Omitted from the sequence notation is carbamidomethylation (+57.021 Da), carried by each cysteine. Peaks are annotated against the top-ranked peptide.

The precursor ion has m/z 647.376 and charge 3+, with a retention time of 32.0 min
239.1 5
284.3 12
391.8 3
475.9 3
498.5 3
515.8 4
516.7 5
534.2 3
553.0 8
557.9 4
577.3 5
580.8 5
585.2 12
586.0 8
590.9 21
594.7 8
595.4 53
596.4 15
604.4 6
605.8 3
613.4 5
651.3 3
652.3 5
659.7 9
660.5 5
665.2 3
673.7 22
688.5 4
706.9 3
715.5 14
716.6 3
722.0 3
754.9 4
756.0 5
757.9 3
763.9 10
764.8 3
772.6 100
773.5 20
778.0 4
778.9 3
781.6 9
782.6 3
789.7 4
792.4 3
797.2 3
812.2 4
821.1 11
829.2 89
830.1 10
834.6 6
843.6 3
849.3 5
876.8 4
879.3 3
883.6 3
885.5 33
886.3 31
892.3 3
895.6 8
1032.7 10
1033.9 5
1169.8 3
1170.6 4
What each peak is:
| m/z | ion |
|---|---|
| 284.3 | b3 |
| 498.5 | y4 |
| 590.9 | y14+++ |
| 595.4 | y5 |
| 596.4 | y5 isotope |
| 673.7 | b11++ |
| 715.5 | y11++ |
| 722.0 | b12++ |
| 763.9 | y12-NH3++ or y12-H2O++ |
| 772.6 | y12++ |
| 781.6 | y6 |
| 782.6 | y6 isotope |
| 829.2 | y13++ |
| 885.5 | y14++ |
| 895.6 | y7 |
| 1032.7 | y8 |
| 1169.8 | y9 |
Interpretation: GLLINFIHHNWPSLLR(+10.01)
Conf.: 99%
PTMs: a heavy SILAC label on R16 | Protein: DNA topoisomerase 2-alpha (Top2a, Q01320) | Position in protein: 550-565 | Species: Mus musculus | Observed mass: 1939.106 Da

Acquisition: This one is from Mus musculus. Sample details: material: embryonic stem cells; silac mix: empty vector IP (light) vs Tet1 FLAG IP (heavy). The digest was prepared with trypsin. Tandem mass spectra were obtained on LTQ Orbitrap Velos by means of CID fragmentation. Expect fragment mass errors of up to 0.5 m/z.